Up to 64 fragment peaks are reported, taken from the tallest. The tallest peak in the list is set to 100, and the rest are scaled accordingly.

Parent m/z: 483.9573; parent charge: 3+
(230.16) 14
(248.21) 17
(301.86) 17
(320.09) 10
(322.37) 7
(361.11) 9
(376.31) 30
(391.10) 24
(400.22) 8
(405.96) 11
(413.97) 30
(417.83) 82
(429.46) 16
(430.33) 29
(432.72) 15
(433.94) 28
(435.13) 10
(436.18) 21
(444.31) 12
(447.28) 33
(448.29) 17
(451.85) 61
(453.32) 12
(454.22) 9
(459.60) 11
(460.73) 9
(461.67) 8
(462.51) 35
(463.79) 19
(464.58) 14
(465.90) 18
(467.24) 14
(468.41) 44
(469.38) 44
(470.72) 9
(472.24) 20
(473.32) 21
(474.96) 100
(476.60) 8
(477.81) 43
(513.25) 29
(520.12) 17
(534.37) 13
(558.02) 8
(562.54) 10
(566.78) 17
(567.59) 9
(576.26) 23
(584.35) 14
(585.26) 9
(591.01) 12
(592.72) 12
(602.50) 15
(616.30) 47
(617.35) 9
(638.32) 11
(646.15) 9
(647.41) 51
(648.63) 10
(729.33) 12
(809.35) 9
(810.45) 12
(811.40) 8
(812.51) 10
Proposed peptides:
#1 (tmt)-ALSDLHAHK(tmt) [near certain]
Modified residues: a TMT 6/10/11-plex tag on the N-terminus and a TMT 6/10/11-plex tag on K9 | Monoisotopic mass: 1448.8505 Da | Precursor error: -0.3 ppm | Backbone bonds with an ion: 6 of 8 | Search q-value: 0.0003 | Protein's organism: Homo sapiens | Precursor neutral mass: 1448.850 Da | Peptide ends: one end was not made by the enzyme
Peak assignments:
  361.11 y4++
  376.31 y1+
  417.83 y5++
  433.94 b6++
  473.32 a3+
  474.96 y6++
  477.81 prec-H2O+++
  513.25 y2+
  584.35 y3+
  616.30 b4+
  617.35 b4+ 13C
  729.33 b5+

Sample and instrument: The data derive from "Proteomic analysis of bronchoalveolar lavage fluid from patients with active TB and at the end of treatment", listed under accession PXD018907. Sample origin: Homo sapiens. The sample: material: bronchoalveolar lavage fluid supernatant; mixed groups: active TB pretreatment and end of treatment in one TMT set; extract: albumin and IgG depleted, C18 StageTip fractionated peptides; fraction: fraction 5. Enzyme: trypsin. Mass spectrometer Orbitrap Fusion Lumos, fragmentation CID. Low-resolution MS/MS; allow 0.5 m/z on fragment masses.